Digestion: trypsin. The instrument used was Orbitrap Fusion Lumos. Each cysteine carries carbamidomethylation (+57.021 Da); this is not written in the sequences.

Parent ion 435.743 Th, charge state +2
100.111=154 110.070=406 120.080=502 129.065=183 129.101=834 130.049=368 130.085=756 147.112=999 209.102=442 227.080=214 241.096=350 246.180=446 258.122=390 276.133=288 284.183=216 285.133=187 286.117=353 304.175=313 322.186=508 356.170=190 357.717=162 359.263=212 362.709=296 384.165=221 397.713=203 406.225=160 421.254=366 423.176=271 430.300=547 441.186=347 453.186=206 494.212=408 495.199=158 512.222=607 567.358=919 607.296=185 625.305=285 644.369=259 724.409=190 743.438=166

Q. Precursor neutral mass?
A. Computed: 869.471 Da. Method: (m/z − 1.00728) × 2.

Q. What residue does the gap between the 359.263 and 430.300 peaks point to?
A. It works out to 71.037, which fits alanine (A) (residue mass 71.037).

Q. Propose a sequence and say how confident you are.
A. (+42.01)-NFHAIVK
Confidence: 0.90
Other candidates: nothing close

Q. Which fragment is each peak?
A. 147.112 = y1 +K, 246.180 = y2 +V, 359.263 = y3 +I, 430.300 = y4 +A, 567.358 = y5 +H, 284.183 = y5^2, 357.717 = y6^2 +F, 441.186 = b3 +(+42.01)-NFH, 512.222 = b4 +A, 625.305 = b5 +I, 129.101 = y1-H2O, 130.085 = y1-NH3, 286.117 = b2-H2O, 423.176 = b3-H2O, 494.212 = b4-H2O, 495.199 = b4-NH3, 607.296 = b5-H2O, 129.065 = a1, 276.133 = a2, 209.102 = HA internal, 285.133 = FH internal, 322.186 = HAI internal, 356.170 = FHA internal, 421.254 = HAIV internal, 110.070 = imm(H), 120.080 = imm(F)

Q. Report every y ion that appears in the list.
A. y1, y2, y3, y4, y5 and y6.

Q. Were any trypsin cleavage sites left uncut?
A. None.

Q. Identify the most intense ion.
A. For m/z 147.112, the assignment is y1: the last residue (K), charge 1+.

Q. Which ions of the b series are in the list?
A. b3, b4 and b5.